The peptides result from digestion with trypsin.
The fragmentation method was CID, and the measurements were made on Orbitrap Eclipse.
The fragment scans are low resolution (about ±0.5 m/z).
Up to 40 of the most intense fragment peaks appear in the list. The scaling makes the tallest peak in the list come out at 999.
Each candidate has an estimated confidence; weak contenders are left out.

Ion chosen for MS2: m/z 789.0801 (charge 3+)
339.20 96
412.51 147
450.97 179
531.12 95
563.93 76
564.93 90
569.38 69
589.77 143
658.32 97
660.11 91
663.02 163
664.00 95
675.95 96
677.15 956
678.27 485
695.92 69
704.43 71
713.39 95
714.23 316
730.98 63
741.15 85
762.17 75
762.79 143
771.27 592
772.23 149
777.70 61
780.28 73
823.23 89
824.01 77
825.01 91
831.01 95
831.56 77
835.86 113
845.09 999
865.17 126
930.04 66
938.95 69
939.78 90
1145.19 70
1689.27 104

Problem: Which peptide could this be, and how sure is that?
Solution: (tmtpro)-LIEAGADGM(ox)FTDFPEK(tmtpro)
Confidence: 0.99

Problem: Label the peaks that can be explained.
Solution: b13²⁺ = 845.09; y3 = 677.15; b12²⁺ = 771.27; y3 13C = 678.27; b11²⁺ = 714.23; y1 = 450.97; b10²⁺ = 663.02; y4²⁺ = 412.51; b9²⁺ = 589.77; b13-H2O²⁺ = 835.86; y3²⁺ = 339.20; b2 = 531.12; b3 = 660.11; b12-H2O²⁺ = 762.17; y11-H2O²⁺ = 780.28; y9²⁺ = 695.92

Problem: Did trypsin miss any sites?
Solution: Count: 0.

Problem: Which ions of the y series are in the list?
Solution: y1, y3, y4 and y9.

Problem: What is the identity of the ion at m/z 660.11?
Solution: The peak at m/z 660.11 belongs to b3, i.e. the first 3 residues (LIE), charge 1+.